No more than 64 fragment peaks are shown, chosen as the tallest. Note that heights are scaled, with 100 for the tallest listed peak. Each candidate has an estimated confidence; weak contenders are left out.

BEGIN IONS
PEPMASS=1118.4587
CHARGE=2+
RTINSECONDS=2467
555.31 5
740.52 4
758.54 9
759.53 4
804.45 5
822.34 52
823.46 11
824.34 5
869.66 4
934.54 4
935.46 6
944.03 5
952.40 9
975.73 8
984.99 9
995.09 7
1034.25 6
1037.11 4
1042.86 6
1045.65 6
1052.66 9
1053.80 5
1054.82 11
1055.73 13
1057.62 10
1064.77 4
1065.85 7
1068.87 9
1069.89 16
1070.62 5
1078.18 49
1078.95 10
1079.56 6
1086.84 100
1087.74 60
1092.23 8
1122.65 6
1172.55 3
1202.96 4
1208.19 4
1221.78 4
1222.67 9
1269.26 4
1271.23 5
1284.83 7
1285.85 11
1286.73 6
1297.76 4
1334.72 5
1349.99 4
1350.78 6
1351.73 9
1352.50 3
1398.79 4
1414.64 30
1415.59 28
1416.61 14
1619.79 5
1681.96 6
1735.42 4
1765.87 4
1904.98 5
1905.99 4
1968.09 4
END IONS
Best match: MHSM(ox)NGFMYGNQPGLTM(ox)C(cam)K
Match probability: 70%
Lower-ranked matches: M(ox)HSMNGFMYGNQPGLTM(ox)C(cam)K (confidence 30%)
Same sequence; the site is what is uncertain.
Protein's organism: Homo sapiens
Neutral mass: 2234.903 Da
Peaks accounted for under the best match: 555.31 y4 | 822.34 y7 | 1619.79 y14 | 952.40 b8 | 1172.55 b10 | 1414.64 b12 | 934.54 b8-H2O | 935.46 b8-NH3 | 1765.87 b16-NH3 | 823.46 y7 M+1

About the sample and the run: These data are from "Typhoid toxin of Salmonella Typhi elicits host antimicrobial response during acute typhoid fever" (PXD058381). The sample analysed here came from Homo sapiens. Experimental condition: material: blood plasma, immunodepleted of 14 abundant proteins. Protein cleavage by trypsin. Run on LTQ Orbitrap Elite, fragmented with CID. Fragments were measured at unit resolution, so match them within 0.5 m/z.